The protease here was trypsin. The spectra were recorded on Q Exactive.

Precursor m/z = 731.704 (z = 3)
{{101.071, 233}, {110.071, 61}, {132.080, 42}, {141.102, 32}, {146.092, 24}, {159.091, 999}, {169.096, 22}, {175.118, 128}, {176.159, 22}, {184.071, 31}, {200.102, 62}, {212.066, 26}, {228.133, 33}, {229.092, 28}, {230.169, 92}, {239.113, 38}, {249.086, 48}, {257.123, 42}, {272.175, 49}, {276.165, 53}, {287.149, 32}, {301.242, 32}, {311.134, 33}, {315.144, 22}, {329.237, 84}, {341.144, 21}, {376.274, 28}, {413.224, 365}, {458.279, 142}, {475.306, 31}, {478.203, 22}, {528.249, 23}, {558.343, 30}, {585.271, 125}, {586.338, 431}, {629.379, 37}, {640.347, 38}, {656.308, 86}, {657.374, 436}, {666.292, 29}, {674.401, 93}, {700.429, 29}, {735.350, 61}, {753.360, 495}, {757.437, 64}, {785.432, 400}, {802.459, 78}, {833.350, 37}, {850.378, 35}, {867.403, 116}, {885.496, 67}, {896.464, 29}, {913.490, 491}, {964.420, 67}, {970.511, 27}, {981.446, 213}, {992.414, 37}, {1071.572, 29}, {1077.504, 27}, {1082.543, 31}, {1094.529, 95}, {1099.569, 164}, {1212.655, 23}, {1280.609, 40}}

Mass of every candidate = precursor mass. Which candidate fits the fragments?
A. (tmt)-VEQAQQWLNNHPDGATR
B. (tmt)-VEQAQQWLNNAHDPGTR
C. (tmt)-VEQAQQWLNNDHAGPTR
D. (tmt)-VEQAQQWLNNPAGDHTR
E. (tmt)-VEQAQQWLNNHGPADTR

(tmt)-VEQAQQWLNNPAGDHTR, labeled D. Match counts for b and y ions: 15 for A, 15 for B, 15 for C, 19 for D and 15 for E.

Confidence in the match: 99%
Peak annotations: 101.071 (Q immonium), 110.071 (H immonium), 141.102 (internal PA-CO), 159.091 (W immonium), 169.096 (internal PA), 175.118 (y1), 200.102 (internal QA), 228.133 (internal LN), 229.092 (internal NN), 230.169 (cleaved tag), 239.113 (internal HT), 257.123 (internal QQ), 276.165 (y2), 287.149 (internal QW-CO), 301.242 (a1), 315.144 (internal QW), 329.237 (b1), 341.144 (internal PAGD), 413.224 (y3), 458.279 (b2), 478.203 (internal PAGDH), 528.249 (y4), 558.343 (a3), 585.271 (y5), 586.338 (b3), 629.379 (a4), 640.347 (b4-NH3), 656.308 (y6), 657.374 (b4), 735.350 (y7-H2O), 753.360 (y7), 757.437 (a5), 785.432 (b5), 850.378 (y8-NH3), 867.403 (y8), 885.496 (a6), 896.464 (b6-NH3), 913.490 (b6), 964.420 (y9-NH3), 981.446 (y9), 1071.572 (a7), 1077.504 (y10-NH3), 1082.543 (b7-NH3), 1094.529 (y10), 1099.569 (b7), 1212.655 (b8), 1280.609 (y11)